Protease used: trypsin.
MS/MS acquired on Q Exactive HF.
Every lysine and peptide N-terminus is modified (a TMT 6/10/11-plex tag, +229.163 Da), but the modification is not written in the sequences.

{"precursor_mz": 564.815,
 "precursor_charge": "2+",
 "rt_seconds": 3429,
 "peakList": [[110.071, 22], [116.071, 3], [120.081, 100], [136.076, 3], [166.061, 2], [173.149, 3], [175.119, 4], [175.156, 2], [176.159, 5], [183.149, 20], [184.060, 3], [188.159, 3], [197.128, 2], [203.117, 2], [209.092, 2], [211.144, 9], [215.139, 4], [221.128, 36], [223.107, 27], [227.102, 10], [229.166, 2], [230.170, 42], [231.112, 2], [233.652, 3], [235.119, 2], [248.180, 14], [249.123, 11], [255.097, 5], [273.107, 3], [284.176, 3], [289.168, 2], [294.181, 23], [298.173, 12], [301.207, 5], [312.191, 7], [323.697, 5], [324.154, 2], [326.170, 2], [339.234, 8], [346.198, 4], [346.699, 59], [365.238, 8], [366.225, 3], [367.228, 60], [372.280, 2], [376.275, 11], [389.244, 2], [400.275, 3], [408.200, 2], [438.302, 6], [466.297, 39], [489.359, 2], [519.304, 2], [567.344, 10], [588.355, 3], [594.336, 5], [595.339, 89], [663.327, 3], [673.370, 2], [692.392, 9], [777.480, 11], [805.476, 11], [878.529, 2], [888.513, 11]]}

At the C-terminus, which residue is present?
Residue: glycine (G).

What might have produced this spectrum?
HVEPLTFG (0.99)

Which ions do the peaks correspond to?
imm. F at 120.081 | b3 at 595.339 | b1 at 367.228 | b4++ at 346.699 | intact tag at 230.170 | b2 at 466.297 | internal TF-CO at 221.128 | y2 at 223.107 | internal PLT-H2O at 294.181 | imm. H at 110.071 | internal PL-CO at 183.149 | a5 at 777.480 | b5 at 805.476 | b6-H2O at 888.513 | internal TF at 249.123 | a3 at 567.344 | internal EP at 227.102 | b4 at 692.392 | internal PL at 211.144 | a1 at 339.234 | internal PLT at 312.191 | a2 at 438.302 | internal LT at 215.139 | y6 at 663.327 | internal EP-H2O at 209.092 | internal VEP at 326.170 | y3 at 324.154 | internal LT-H2O at 197.128 | internal TF-H2O at 231.112